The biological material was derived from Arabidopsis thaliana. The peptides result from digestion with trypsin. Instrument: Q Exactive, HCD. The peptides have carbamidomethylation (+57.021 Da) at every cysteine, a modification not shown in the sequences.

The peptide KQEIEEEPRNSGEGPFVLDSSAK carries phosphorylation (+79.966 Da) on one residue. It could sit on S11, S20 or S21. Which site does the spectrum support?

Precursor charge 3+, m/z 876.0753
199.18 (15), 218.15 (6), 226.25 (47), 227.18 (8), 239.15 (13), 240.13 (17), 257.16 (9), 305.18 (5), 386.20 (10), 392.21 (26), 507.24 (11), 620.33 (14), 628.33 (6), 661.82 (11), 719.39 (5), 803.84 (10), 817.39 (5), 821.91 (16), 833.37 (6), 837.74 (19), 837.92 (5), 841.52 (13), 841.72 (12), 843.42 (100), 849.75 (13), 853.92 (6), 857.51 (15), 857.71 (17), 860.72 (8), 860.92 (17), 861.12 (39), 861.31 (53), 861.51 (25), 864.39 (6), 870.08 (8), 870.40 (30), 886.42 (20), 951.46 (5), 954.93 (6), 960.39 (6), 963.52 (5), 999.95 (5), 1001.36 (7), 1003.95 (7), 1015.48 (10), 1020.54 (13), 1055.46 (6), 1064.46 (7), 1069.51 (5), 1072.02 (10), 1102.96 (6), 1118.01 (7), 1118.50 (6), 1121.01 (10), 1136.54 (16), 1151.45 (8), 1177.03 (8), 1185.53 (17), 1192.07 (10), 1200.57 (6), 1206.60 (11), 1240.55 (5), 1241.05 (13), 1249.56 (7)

Placement on S11 fits y4 at 392.21, y6 at 620.33 and y10 at 1020.54; placement on S20 does not. Ion evidence (y4 at 392.21, y6 at 620.33 and y10 at 1020.54) fits S11, not S21. KQEIEEEPRNS[Phospho]GEGPFVLDSSAK, modified at S11.

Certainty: 99%
Peaks accounted for: [(218.15, "y2"), (305.18, "y3"), (392.21, "y4"), (507.24, "y5"), (620.33, "y6"), (719.39, "y7"), (963.52, "y9"), (1020.54, "y10"), (1206.60, "y12"), (999.95, "y18++"), (1064.46, "y19++"), (1121.01, "y20++"), (1185.53, "y21++"), (1249.56, "y22++"), (833.37, "y22+++"), (257.16, "b2"), (386.20, "b3"), (628.33, "b5"), (886.42, "b7"), (803.84, "b13++"), (1003.95, "b17++"), (1240.55, "b22++"), (821.91, "y16-H3PO4++"), (1015.48, "y19-H3PO4++"), (1055.46, "y19-H2O++"), (1072.02, "y20-H3PO4++"), (1136.54, "y21-H3PO4++"), (1200.57, "y22-H3PO4++"), (1241.05, "y22-NH3++"), (239.15, "b2-H2O"), (240.13, "b2-NH3"), (661.82, "b11-H3PO4++"), (843.42, "p-H3PO4+++"), (870.40, "p-NH3+++")]